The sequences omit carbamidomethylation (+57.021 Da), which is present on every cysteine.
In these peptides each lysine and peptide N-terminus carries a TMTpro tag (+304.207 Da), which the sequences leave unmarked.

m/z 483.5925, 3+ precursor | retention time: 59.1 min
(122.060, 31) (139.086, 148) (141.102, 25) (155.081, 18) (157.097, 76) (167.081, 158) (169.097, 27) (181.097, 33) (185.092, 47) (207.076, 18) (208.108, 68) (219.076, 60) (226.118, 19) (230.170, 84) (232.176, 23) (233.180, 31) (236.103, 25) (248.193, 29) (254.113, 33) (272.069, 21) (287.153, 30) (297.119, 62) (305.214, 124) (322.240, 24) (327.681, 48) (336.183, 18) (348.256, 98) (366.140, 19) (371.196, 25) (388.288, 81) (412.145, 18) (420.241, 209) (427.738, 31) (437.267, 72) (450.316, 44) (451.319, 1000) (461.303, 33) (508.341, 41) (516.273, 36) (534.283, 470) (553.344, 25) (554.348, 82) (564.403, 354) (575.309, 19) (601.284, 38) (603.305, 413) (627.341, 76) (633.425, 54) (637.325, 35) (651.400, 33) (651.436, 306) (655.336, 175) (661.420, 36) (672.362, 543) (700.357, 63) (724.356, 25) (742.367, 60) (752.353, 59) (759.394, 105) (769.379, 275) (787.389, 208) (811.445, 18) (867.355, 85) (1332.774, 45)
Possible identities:
#1 DNS(+79.97)PSLK - 99%
Modified residues: phosphorylation on S3
Precursor error: -0.9 ppm
Intensity explained: 55%
Precursor neutral mass: 1447.756 Da
Fragment ions: 451.319 -> y1, 564.403 -> y2, 651.436 -> y3, 420.241 -> b1, 534.283 -> b2, 633.425 -> y3-18, 516.273 -> b2-18, 603.305 -> b3-98, 700.357 -> b4-98, 787.389 -> b5-98, 867.355 -> b5-18, 157.097 -> int. PS-28, 167.081 -> int. PS-18, 185.092 -> int. PS, 305.214 -> tag ion

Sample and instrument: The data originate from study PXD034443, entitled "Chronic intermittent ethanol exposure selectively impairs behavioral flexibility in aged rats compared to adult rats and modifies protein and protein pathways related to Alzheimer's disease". The sample material stems from Rattus norvegicus. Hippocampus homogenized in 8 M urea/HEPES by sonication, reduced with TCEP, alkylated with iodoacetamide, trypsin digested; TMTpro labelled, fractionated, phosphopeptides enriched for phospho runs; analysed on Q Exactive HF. enzyme=trypsin. MS/MS acquired on Q Exactive HF.